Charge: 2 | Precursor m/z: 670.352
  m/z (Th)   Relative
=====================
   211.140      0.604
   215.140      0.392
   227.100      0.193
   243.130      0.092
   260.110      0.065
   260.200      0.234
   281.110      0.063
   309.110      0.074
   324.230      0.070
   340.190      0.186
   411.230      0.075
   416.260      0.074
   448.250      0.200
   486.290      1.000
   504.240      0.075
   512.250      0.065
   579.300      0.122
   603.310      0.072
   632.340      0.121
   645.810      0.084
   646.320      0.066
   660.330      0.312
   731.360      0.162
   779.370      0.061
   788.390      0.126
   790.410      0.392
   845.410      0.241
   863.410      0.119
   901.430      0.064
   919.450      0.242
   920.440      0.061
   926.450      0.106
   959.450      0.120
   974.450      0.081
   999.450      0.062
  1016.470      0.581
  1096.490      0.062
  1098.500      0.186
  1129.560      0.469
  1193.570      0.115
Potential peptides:
- PIIGNGGAPDTTAR (secure)
Theoretical neutral mass: 1338.6892 Da | Bonds covered: 8 of 13 | Taxon: Rattus norvegicus | Precursor neutral mass: 1338.689 Da | Termini: one end was not made by the enzyme
Peak annotations:
| m/z | ion |
|---|---|
| 448.250 | y4 |
| 660.330 | y6 |
| 731.360 | y7 |
| 788.390 | y8 |
| 845.410 | y9 |
| 959.450 | y10 |
| 1016.470 | y11 |
| 1129.560 | y12 |
| 211.140 | b2 |
| 324.230 | b3 |
| 999.450 | y11-NH3 |

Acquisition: Taxonomy: Rattus norvegicus. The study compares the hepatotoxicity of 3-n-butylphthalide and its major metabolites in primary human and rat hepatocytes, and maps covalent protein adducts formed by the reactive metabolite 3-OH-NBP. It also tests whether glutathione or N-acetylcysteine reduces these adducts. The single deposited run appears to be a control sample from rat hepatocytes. The proteins were cleaved with trypsin. The mass spectrometer was Q Exactive HF-X.